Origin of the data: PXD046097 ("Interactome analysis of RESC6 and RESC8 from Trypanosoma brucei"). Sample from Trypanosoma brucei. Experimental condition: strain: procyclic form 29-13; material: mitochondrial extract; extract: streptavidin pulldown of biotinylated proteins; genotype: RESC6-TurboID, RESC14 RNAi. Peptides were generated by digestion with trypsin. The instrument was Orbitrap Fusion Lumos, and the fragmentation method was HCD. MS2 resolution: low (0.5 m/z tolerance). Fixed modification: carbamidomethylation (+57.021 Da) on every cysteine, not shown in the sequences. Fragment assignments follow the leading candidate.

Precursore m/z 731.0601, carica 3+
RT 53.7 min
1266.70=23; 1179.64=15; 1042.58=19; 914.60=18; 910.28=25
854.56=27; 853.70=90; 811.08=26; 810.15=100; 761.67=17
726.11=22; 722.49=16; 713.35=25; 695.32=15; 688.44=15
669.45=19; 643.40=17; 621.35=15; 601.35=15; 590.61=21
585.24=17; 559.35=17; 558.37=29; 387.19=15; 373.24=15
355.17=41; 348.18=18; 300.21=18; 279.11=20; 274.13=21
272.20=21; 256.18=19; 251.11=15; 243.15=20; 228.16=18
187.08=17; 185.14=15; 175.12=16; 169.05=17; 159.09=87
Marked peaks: y1 +R at 175.12, y6 at 558.37, y9 +QLD at 914.60, y10 +Q at 1042.58, y11 +H at 1179.64, y11(2+) at 590.61, y12 +S at 1266.70, y13(2+) +A at 669.45, y14(2+) +L at 726.11, y15(2+) +A at 761.67, y16(2+) +P at 810.15, y17(2+) +S at 853.70, y18(2+) +L at 910.28, b2 +VS at 187.08, b3 +W at 373.24, y2-18 at 228.16, y3-17 at 300.21, b2-18 at 169.05, b3-18 at 355.17, Imm-W at 159.09
Putative peptide: VSWLSPALASHQQLDAGIAAR [high, 99%]
Share of listed intensity explained: 63% | Bond coverage: 13 of 20 | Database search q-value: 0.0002 | Source protein: Uncharacterized protein (Tb03.1J15.780, Q57XV1) | Residues: 20-40 | Species: Trypanosoma brucei | Measured neutral mass: 2190.158 Da